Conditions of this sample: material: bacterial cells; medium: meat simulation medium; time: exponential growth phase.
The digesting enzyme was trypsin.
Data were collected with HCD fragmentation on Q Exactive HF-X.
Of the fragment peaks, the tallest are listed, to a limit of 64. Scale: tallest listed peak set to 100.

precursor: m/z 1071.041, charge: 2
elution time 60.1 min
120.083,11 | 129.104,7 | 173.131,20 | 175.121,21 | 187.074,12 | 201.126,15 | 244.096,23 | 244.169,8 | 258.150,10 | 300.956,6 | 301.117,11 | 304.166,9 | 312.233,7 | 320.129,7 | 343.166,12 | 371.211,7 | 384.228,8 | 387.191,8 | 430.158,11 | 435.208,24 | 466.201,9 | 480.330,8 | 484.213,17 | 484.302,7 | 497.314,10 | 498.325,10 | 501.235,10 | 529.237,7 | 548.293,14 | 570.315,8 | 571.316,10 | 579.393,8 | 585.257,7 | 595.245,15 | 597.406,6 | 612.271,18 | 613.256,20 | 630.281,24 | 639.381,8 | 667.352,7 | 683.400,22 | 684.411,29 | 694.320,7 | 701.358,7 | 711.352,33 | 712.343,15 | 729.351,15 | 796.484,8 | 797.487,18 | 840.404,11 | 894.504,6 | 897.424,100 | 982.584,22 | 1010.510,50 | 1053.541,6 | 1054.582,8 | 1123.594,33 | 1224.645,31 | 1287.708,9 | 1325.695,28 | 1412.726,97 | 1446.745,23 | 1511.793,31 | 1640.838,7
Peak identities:
* 175.121 = y1
* 304.166 = y2
* 435.208 = y3
* 548.293 = y4
* 711.352 = y5
* 840.404 = y6
* 897.424 = y7
* 1010.510 = y8
* 1123.594 = y9
* 1224.645 = y10
* 1325.695 = y11
* 1412.726 = y12
* 1511.793 = y13
* 1640.838 = y14
* 201.126 = b2
* 258.150 = b3
* 387.191 = b4
* 501.235 = b5
* 630.281 = b6
* 729.351 = b7
* 484.213 = b5-17
* 612.271 = b6-18
* 613.256 = b6-17
* 173.131 = a2
* 701.358 = a7
* 187.074 = internal GE
* 244.096 = internal EN
* 301.117 = internal GEN
* 343.166 = internal NEV
Interpretation: SLGENEVSTTLIGEYIMER 99%
Mods: none; Bonds covered: 17 of 18; Species: Carnobacterium maltaromaticum